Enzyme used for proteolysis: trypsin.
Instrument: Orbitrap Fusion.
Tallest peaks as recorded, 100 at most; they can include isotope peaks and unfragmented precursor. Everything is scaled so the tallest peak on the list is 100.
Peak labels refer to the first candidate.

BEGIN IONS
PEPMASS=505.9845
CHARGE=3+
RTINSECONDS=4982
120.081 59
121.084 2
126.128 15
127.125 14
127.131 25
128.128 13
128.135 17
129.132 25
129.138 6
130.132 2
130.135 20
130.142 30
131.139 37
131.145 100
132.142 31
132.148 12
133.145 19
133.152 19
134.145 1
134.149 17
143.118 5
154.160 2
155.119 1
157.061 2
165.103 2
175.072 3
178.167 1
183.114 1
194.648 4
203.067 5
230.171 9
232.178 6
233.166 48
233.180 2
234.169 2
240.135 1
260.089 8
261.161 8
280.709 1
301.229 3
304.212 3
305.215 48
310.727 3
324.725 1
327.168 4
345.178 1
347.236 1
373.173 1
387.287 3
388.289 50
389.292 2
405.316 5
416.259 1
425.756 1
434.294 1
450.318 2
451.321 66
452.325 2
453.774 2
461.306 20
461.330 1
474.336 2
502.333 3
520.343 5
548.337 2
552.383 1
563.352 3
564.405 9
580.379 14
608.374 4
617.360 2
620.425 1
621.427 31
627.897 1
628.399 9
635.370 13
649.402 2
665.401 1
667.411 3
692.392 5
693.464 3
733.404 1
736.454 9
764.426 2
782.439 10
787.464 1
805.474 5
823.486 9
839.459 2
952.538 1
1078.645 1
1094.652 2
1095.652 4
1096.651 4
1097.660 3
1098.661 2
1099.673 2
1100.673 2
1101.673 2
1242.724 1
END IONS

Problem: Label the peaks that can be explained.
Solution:
451.32  y1
564.41  y2
621.43  y3
736.45  y4
823.49  y5
628.40  y6^2+
261.16  b2
693.46  b3
347.24  b3^2+
952.54  b6
434.29  y1-17
805.47  y5-18
233.17  a2
175.07  internal SD-28
203.07  internal SD
260.09  internal SDG
373.17  internal SDGL
502.33  internal K[TMTpro]S-18
520.34  internal K[TMTpro]S
552.38  internal FK[TMTpro]-28
580.38  internal FK[TMTpro]
617.36  internal K[TMTpro]SD-18
635.37  internal K[TMTpro]SD
649.40  internal FK[TMTpro]S-18
667.41  internal FK[TMTpro]S
692.39  internal K[TMTpro]SDG
782.44  internal FK[TMTpro]SD
120.08  immonium F
305.22  intact tag
126.13  tag reporter
127.13  tag reporter
127.13  tag reporter
128.13  tag reporter
128.14  tag reporter
129.13  tag reporter
129.14  tag reporter
130.13  tag reporter
130.14  tag reporter
130.14  tag reporter
131.14  tag reporter
131.15  tag reporter
132.14  tag reporter
132.15  tag reporter
133.15  tag reporter
133.15  tag reporter
134.15  tag reporter
134.15  tag reporter
121.08  immonium F isotope
234.17  a2 isotope
452.33  y1 isotope

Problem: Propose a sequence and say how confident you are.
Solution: {"IFK[TMTpro]SDGLK[TMTpro]": 0.99}

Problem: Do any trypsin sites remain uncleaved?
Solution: Missed sites: 1, after K3.

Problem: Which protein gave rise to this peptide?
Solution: ADP/ATP translocase 1 (Slc25a4, P48962), residues 164 to 171.

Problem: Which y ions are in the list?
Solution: y1, y2, y3, y4, y5 and y6.